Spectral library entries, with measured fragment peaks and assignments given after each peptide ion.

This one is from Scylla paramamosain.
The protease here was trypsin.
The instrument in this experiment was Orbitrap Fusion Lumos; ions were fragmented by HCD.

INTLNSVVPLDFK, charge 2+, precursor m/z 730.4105
101.071 = 16
102.055 = 11
110.071 = 100
120.081 = 62 <imm. F>
127.087 = 34
129.102 = 31 <y1-H2O>
130.065 = 13
136.076 = 50
141.102 = 8
147.113 = 15 <y1>
156.077 = 16
157.133 = 8
158.092 = 8
159.092 = 25
166.061 = 9
166.086 = 17
167.082 = 8
169.134 = 11
173.128 = 10
175.119 = 37
178.300 = 14
178.307 = 24
182.081 = 9
183.113 = 12
183.149 = 21
185.092 = 13
187.108 = 9
187.144 = 24
197.128 = 12
198.087 = 11
199.180 = 18
200.139 = 10 <a2>
201.123 = 16
211.108 = 9 <b2-NH3>
211.144 = 12
212.049 = 9
212.103 = 12
215.139 = 13
216.098 = 16
223.155 = 12
228.134 = 40 <b2>
229.118 = 9
230.059 = 9
235.119 = 18
240.134 = 8
243.134 = 9
251.150 = 9
253.093 = 9
254.150 = 10
279.134 = 10
283.140 = 12 <NSV-H2O internal>
294.181 = 31 <y2>
301.150 = 13 <NSV internal>
311.171 = 26 <b3-H2O>
312.155 = 10 <b3-NH3>
322.188 = 10
326.171 = 44 <PLD internal>
329.182 = 16 <b3>
409.209 = 17 <y3>
445.243 = 12
473.240 = 10 <PLDF internal>
522.292 = 8 <y4>
619.345 = 67 <y5>
718.413 = 17 <y6>
Estimated confidence: very strong, 99%

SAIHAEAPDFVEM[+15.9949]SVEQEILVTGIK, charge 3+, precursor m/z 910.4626
101.071 = 15 <imm. Q>
102.055 = 15 <imm. E>
110.071 = 100 <imm. H>
120.081 = 97 <imm. F>
127.087 = 40
129.102 = 34 <y1-H2O>
130.065 = 14
130.086 = 11 <y1-NH3>
136.076 = 43
141.102 = 13 <AP-CO internal>
147.113 = 25 <y1>
156.077 = 11
159.092 = 55
164.107 = 10
166.086 = 13
167.082 = 12
169.097 = 14 <AP internal>
169.133 = 14
173.128 = 16
175.119 = 23
178.303 = 60
183.149 = 14
185.092 = 11 <PD-CO internal>
187.108 = 13 <SV internal>
197.128 = 14
201.123 = 25 <y4-NH3^2>
209.103 = 19 <HA internal>
211.144 = 12
212.103 = 16
213.087 = 36 <PD internal>
213.160 = 11 <LV internal>
215.139 = 13 <EI-CO internal>
226.119 = 11
229.118 = 18 <VE internal>
235.119 = 11
240.098 = 23 <EQ-H2O internal>
240.134 = 16
243.134 = 25 <EI internal>
251.150 = 18 <IH internal>
254.150 = 11 <b3-H2O>
258.108 = 25 <EQ internal>
259.075 = 16
317.219 = 19 <y3>
327.170 = 36
346.106 = 11
360.155 = 13 <PDF internal>
369.140 = 16 <EQE-H2O internal>
371.191 = 13 <QEI internal>
387.151 = 13 <EQE internal>
409.185 = 12 <HAEA internal>
409.219 = 37 <b4>
418.266 = 52 <y4>
452.262 = 12 <a5>
470.192 = 31
480.256 = 34 <b5>
517.334 = 18 <y5>
569.261 = 17
609.299 = 62 <b6>
630.418 = 18 <y6>
652.340 = 11 <a7>
680.336 = 71 <b7>
892.415 = 40 <b9>
1039.483 = 42 <b10>
1138.557 = 13 <b11>
Estimated confidence: very strong, 99%